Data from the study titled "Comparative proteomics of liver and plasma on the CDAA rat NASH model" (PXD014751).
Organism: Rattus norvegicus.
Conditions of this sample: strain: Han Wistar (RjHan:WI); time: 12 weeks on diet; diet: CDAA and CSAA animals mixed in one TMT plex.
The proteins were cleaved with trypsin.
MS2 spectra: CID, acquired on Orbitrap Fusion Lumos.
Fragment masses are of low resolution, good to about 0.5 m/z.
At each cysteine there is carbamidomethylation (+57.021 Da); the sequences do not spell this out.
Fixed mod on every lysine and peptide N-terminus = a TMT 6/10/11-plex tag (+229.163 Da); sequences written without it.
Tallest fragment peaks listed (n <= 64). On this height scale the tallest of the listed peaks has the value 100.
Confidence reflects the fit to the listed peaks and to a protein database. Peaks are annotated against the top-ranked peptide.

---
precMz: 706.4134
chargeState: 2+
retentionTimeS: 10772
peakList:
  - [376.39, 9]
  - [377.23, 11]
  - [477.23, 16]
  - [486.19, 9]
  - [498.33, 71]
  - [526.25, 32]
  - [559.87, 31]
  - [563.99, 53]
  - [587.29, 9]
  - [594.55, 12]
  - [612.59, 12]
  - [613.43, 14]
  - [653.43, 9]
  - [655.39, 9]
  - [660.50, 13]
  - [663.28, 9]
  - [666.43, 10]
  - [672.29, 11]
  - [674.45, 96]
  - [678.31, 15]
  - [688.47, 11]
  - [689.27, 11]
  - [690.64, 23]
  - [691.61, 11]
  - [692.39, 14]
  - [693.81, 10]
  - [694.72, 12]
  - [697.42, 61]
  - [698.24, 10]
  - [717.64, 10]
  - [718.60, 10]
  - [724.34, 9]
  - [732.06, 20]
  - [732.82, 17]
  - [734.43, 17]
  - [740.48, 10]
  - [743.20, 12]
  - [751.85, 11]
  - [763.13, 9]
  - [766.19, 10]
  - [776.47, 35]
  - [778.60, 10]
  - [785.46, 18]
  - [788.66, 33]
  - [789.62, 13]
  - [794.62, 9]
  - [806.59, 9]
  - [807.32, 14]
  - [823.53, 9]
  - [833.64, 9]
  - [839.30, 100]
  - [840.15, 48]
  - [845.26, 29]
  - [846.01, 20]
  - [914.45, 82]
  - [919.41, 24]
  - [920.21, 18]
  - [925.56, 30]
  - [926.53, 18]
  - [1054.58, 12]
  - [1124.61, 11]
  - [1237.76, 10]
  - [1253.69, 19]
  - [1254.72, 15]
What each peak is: 486.19 = b(2), 498.33 = y(4), 655.39 = b(3)-NH3, 672.29 = b(3), 697.42 = prec-H2O(2+), 740.48 = y(6), 785.46 = b(4), 914.45 = b(5), 1054.58 = y(8), 1124.61 = b(7), 1237.76 = b(8)
Suggested sequence: QQWLEPLLR, probability 99%
Chemical formula: C63[13C]4H107N16[15N]O16; Calculated monoisotopic mass: 1410.8186 Da; Precursor error: -4.5 ppm; Explained intensity: 23%; From protein: Acyl-CoA dehydrogenase family member 11 (Acad11, B3DMA2); Taxon: Rattus norvegicus; Neutral mass: 1410.812 Da; Residues the ladder does not order: P6-L7